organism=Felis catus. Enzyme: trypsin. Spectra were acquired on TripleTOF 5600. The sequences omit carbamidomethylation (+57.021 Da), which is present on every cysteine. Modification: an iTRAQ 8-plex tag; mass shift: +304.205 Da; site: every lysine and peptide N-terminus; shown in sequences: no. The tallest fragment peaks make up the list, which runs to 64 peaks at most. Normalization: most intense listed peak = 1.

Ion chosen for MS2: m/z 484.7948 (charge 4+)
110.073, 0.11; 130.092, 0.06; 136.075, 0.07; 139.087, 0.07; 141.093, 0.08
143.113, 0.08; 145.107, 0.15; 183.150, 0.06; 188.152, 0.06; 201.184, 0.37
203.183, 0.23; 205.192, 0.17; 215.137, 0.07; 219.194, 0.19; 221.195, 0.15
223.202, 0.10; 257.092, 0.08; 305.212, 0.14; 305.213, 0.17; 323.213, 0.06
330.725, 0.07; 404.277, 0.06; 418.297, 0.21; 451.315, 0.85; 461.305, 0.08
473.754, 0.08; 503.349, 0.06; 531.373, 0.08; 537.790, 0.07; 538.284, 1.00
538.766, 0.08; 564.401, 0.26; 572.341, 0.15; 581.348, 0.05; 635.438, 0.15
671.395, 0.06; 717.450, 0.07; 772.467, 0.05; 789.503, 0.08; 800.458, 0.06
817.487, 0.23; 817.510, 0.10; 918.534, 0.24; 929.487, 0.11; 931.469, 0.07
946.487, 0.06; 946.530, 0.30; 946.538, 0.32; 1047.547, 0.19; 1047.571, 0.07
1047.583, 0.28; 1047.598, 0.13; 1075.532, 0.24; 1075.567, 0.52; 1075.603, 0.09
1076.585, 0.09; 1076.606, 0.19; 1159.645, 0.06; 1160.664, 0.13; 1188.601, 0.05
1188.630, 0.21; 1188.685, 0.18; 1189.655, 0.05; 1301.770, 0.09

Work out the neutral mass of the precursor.
With 1.00728 as the proton mass, (m/z − 1.00728) × 4 = 1935.150 Da.

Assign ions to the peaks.
305.212 is intact tag | 451.315 is y1 | 461.305 is b1 | 538.284 is b6++ | 564.401 is y2 | 572.341 is b2-NH3 | 635.438 is y3 | 800.458 is b4-NH3 | 817.487 is b4 | 918.534 is a5 | 929.487 is b5-NH3 | 946.530 is b5 | 1047.571 is a6 | 1075.567 is b6 | 1188.630 is b7

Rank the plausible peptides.
* RQVEEEILALK 0.99

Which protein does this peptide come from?
Plectin (PYGM, A0ABI7VTX6), residues 2307 to 2317.

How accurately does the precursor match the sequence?
m/z (calc) = 484.7976; error = -5.8 ppm.